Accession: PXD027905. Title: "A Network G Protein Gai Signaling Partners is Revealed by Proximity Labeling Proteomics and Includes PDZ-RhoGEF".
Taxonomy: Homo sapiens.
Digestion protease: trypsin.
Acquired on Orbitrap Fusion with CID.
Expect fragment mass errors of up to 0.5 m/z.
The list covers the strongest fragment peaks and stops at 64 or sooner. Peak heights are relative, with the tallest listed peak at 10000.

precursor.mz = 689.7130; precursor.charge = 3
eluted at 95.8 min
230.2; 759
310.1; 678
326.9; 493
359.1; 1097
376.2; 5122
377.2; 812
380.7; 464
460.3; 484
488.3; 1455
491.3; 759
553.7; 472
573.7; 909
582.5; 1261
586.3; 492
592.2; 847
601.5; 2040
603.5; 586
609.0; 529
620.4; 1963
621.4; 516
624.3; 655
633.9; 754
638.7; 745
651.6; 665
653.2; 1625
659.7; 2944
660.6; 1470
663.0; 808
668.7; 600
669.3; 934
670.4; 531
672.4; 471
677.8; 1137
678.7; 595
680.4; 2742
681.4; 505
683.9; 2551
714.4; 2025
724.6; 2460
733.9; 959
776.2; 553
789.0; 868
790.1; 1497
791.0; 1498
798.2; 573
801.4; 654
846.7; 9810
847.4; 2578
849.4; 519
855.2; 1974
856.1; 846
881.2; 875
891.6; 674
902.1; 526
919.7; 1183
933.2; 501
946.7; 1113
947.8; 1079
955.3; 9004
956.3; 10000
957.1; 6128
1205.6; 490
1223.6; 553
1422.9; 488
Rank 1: [TMT6plex]-EELLSC[Carbamidomethyl]K[TMT6plex]EEDK[TMT6plex]
Conf.: almost certain
Modifications: a TMT 6/10/11-plex tag on the N-terminus, carbamidomethylation on C6, a TMT 6/10/11-plex tag on K7 and a TMT 6/10/11-plex tag on K11
Elemental formula: C80[13C]12H154N17[15N]3O30S
Theoretical neutral mass: 2066.1174 Da
Bond coverage: 10 of 10
From protein: Protein FAM171A1 (FAM171A1, Q5VUB5)
Location: 429-439
Species: Homo sapiens
Neutral mass: 2066.117 Da
Residues the ladder does not order: none
Marked peaks:
359.1: b(1)
376.2: y(1)
377.2: y(1) isotope
460.3: a(2)
488.3: b(2)
491.3: y(2)
553.7: y(5) 2+
601.5: b(3)
603.5: y(3)-NH3
620.4: y(3)
621.4: y(3) isotope
633.9: y(6) 2+
659.7: b(7) 2+
677.8: y(7) 2+
683.9: parent-H2O 3+
714.4: b(4)
724.6: b(8) 2+
733.9: y(8) 2+
789.0: b(9) 2+
801.4: b(5)
846.7: b(10) 2+
855.2: y(10) 2+